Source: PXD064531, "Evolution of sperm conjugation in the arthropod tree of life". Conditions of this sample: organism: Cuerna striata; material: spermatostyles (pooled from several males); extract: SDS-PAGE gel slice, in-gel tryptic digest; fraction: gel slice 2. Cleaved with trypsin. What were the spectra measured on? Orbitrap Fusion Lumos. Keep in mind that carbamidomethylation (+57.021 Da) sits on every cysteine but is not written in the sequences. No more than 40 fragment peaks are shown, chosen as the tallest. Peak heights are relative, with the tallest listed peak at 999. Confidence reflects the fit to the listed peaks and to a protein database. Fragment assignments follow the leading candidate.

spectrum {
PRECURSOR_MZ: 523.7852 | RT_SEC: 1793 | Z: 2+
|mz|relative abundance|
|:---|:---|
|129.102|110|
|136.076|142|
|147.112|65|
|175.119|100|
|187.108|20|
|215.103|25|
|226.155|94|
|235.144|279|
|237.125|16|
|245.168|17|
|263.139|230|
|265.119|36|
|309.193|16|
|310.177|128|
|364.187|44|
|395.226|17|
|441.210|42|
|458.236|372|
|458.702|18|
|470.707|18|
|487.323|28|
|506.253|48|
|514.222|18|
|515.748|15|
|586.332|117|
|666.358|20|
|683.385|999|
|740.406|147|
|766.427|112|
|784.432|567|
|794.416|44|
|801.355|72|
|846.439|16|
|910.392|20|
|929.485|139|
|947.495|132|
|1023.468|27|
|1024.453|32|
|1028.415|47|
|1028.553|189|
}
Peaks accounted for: 175.119 = y1 +R | 458.236 = y4 +PGE | 586.332 = y5 +K | 683.385 = y6 +P | 784.432 = y7 +T | 947.495 = y8 +Y | 263.139 = b2 +VY | 364.187 = b3 +T | 441.210 = y4-NH3 | 666.358 = y6-NH3 | 766.427 = y7-H2O | 929.485 = y8-H2O | 235.144 = a2 | 226.155 = internal-PK | 237.125 = internal-YT-CO | 265.119 = internal-YT | 136.076 = immonium Y
First choice: VYTPKPGER [very high, 99%]
Elemental formula: C47H75N13O14; Matched intensity: 75%; Measured neutral mass: 1045.556 Da